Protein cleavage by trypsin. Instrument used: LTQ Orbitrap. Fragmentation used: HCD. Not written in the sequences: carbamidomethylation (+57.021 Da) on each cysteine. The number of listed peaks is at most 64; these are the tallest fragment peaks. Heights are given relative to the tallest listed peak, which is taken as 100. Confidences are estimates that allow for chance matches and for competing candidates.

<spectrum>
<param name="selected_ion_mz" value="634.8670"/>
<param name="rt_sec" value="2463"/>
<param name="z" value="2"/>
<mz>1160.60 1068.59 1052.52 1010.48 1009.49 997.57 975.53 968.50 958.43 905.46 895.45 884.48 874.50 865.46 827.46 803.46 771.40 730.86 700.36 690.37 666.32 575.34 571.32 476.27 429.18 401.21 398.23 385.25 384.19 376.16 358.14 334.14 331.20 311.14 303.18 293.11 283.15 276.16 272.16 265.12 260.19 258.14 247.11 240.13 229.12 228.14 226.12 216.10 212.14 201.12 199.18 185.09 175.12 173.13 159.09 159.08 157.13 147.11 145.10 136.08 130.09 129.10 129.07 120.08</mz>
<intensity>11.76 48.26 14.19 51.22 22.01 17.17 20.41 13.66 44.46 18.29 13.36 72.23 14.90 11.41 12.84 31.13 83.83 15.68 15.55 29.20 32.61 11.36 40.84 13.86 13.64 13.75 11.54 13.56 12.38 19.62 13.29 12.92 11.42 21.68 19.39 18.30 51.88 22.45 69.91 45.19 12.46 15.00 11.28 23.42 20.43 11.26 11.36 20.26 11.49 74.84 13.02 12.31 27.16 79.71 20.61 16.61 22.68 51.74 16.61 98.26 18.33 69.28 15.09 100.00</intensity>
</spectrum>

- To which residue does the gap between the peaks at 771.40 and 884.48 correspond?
  The residue matching the gap of 113.08 is leucine or isoleucine (L/I), residue mass 113.08.

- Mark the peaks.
  175.12 y1, 401.21 y3, 571.32 y5, 700.36 y6, 771.40 y7, 884.48 y8, 997.57 y9, 1068.59 y10, 201.12 b2, 272.16 b3, 385.25 b4, 384.19 y3-NH3, 575.34 y11-H2O^2, 173.13 a2

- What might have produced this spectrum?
  * TVAIIAEGIPER (near certain, 99%)

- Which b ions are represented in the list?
  b2, b3 and b4.

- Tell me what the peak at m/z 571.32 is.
  The identity of the m/z 571.32 peak is y5: the last 5 residues (GIPER), charge 1+.

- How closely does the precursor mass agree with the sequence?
  Against the calculated m/z of 634.8641, the error is +4.6 ppm.